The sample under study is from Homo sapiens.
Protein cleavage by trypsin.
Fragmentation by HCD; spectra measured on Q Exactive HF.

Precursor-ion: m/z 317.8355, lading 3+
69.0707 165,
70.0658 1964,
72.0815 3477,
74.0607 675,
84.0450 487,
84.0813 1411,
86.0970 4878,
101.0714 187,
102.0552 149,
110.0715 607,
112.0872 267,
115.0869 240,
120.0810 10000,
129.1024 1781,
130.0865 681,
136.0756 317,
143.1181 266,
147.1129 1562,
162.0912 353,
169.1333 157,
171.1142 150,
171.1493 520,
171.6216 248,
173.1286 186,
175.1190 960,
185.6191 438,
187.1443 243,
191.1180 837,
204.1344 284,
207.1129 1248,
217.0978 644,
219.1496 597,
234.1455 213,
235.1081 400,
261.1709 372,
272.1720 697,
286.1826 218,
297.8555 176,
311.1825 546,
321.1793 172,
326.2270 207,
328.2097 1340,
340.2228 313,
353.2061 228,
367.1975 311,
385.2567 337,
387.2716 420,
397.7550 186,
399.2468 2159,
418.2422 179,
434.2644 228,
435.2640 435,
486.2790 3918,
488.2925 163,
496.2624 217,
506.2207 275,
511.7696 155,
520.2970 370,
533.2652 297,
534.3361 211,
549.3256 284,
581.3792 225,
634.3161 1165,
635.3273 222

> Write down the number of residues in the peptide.
8 residues.

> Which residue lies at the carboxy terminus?
That is lysine (K).

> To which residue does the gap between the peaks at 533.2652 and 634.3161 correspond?
The match is threonine (T): gap 101.0509, residue mass 101.0477.

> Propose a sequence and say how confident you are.
AFVTDRDK
ID confidence: 98%

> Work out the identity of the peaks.
ion	m/z
Imm-V	72.0815
y1(2+)	74.0607
Imm-K-NH3	84.0813
Imm-R-NH3	112.0872
Imm-F	120.0810
y1-H2O	129.1024
y1-NH3	130.0865
y1	147.1129
a2	191.1180
y6(2+)	367.1975
y3	418.2422
y4	533.2652
y5	634.3161